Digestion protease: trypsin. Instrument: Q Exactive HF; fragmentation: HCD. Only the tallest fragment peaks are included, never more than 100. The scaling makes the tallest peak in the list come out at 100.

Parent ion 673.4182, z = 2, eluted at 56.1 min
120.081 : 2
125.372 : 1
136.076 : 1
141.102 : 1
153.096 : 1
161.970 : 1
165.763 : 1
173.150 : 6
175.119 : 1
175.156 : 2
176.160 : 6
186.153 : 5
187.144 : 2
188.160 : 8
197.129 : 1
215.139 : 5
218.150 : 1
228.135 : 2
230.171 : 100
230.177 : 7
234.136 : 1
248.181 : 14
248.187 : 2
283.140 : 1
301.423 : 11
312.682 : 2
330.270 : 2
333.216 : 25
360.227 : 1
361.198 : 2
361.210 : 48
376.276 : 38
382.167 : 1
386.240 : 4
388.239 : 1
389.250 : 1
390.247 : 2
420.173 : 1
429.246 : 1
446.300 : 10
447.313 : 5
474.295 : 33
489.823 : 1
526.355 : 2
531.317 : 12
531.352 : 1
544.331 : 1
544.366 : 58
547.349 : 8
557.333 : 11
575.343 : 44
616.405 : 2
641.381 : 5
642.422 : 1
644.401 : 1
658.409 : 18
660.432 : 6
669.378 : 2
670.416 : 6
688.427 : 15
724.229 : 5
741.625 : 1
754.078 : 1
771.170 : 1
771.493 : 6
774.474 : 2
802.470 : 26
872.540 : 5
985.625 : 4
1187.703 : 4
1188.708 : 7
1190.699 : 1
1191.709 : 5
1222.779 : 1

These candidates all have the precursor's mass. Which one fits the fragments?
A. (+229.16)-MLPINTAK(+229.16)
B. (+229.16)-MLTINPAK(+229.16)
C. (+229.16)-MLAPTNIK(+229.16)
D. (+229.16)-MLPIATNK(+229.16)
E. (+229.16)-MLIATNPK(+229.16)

B
Matched b and y ions per candidate: 6 for A, 12 for B, 5 for C, 5 for D and 7 for E.

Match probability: 99%
Labelled peaks:
  376.276 y1
  447.313 y2
  544.366 y3
  658.409 y4
  771.493 y5
  872.540 y6
  985.625 y7
  361.210 b1
  474.295 b2
  575.343 b3
  688.427 b4
  802.470 b5
  526.355 y3-H2O
  641.381 y4-NH3
  557.333 b3-H2O
  670.416 b4-H2O
  333.216 a1
  446.300 a2
  547.349 a3
  660.432 a4
  774.474 a5
  187.144 LT-CO internal
  197.129 LT-H2O internal
  215.139 LT internal
  228.135 IN internal
  283.140 NPA internal
  230.171 tag ion